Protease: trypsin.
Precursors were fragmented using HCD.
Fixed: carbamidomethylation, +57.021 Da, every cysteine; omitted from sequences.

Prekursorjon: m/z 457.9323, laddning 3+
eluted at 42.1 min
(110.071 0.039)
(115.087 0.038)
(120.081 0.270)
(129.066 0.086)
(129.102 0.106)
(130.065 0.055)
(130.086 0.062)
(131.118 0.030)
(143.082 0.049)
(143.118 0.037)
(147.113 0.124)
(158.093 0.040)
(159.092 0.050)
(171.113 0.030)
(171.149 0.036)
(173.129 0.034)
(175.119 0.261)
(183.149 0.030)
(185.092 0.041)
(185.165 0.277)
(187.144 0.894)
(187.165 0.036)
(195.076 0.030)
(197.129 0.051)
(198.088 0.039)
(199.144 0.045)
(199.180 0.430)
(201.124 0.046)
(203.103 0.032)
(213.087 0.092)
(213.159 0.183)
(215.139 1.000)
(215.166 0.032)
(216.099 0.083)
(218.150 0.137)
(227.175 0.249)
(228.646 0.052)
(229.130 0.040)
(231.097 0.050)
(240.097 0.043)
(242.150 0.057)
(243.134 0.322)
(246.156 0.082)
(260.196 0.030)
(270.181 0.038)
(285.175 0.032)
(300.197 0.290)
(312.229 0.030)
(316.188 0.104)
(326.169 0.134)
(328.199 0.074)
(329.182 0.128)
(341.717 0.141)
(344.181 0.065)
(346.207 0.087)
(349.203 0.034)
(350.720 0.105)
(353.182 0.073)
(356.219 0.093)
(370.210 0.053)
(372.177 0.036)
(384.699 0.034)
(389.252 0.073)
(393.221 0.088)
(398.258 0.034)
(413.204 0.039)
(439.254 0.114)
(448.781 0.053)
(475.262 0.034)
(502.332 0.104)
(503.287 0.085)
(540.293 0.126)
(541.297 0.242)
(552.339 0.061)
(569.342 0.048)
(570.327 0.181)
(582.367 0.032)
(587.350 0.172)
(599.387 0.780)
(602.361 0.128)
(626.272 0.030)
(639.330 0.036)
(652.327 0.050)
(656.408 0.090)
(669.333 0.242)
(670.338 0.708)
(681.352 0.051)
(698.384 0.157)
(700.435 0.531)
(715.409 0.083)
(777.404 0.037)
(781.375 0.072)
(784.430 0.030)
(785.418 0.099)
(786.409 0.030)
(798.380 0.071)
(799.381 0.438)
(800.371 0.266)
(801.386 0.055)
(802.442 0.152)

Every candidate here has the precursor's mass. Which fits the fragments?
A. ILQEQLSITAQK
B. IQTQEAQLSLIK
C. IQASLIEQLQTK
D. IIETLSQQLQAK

IIETLSQQLQAK (D).

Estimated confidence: 0.99
Ion assignments: 199.18: a2, 227.18: b2, 570.33: y5-NH3, 587.35: y5, 698.38: y6-NH3, 802.44: y7, 218.15: y2, 329.18: y3-NH3, 147.11: y1, 439.25: b4-H2O, 129.10: y1-H2O, 785.42: y7-NH3, 356.22: b3, 346.21: y3, 715.41: y6, 328.20: y3-H2O, 130.09: y1-NH3, 552.34: b5-H2O, 201.12: y2-NH3, 784.43: y7-H2O
Looks chimeric with: TLTPLTLR/2 at m/z 457.79, with 175.12: y1, 215.14: b2, 316.19: b3, 389.25: y3, 502.33: y4, 599.39: y5, 700.44: y6